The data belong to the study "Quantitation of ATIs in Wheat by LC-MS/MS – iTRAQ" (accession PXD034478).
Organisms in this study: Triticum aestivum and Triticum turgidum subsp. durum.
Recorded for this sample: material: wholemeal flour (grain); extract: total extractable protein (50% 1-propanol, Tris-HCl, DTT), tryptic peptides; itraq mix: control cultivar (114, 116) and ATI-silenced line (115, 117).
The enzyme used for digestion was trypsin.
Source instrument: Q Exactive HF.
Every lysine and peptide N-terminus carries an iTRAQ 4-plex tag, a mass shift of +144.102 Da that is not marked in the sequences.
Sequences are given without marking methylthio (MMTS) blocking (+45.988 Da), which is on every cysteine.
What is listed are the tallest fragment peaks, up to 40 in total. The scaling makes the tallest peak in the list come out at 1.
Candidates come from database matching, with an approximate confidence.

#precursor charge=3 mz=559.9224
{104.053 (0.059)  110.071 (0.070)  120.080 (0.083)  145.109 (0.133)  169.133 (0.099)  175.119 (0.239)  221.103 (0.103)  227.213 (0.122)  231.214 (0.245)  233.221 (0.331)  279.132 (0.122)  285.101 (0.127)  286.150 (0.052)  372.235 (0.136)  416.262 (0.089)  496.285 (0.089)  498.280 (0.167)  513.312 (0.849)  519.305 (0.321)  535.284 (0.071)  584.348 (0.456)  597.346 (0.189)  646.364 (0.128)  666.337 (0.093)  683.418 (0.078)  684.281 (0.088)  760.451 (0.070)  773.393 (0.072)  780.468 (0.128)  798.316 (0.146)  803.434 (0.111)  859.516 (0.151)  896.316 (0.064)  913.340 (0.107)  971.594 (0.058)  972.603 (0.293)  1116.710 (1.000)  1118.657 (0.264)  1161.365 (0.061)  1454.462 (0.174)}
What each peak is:
104.053	imm(M)
120.080	imm(F)
145.109	tag ion
175.119	y1
372.235	b3
519.305	b4
535.284	y5
666.337	b5
684.281	y6
798.316	y7
896.316	y8-NH3
913.340	y8
Proposed peptide: GVAFM(ox)VDNCSTTAR
Reliability: 99%
PTMs: oxidation on M5
Precursor error: +0.7 ppm
Explained intensity: 21%
Neutral mass: 1676.745 Da